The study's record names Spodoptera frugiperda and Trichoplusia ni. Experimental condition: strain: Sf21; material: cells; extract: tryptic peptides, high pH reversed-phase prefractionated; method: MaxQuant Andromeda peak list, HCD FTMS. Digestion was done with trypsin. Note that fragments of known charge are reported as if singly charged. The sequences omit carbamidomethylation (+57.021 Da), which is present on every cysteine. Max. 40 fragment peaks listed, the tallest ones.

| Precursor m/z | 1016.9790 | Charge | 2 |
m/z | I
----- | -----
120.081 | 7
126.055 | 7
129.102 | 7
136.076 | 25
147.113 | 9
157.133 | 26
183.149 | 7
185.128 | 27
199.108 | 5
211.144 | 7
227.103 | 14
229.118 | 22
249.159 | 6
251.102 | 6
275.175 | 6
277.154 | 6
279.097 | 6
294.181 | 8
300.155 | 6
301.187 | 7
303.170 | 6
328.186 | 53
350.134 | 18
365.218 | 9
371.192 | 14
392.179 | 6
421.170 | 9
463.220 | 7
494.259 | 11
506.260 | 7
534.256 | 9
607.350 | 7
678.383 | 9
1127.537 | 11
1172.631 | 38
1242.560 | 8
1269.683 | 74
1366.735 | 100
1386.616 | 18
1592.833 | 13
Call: AIADYLGSN[Deamidated]GYNDALEAFK - 0.98
Modifications: deamidation on N9 | Chemical formula: C91H133N21O32 | Monoisotopic mass: 2031.9426 Da | Precursor error: +0.4 ppm | Bond coverage: 12 of 18 | From protein: Lissencephaly-1 homolog (LOC118268889, A0A9R0D4A9)
Interpreted peaks: 120.08 is Imm-F | 129.10 is y1-H2O | 136.08 is Imm-Y | 147.11 is y1 | 157.13 is a2 | 185.13 is b2 | 277.15 is y2-NH3 | 294.18 is y2 | 300.16 is internal IAD | 350.13 is internal ADY | 365.22 is y3 | 371.19 is b4 | 392.18 is internal DYL | 463.22 is internal IADY | 494.26 is y4 | 506.26 is a5 | 534.26 is b5 | 607.35 is y5 | 678.38 is y6 | 1127.54 is y10 | 1242.56 is y11 | 1386.62 is y13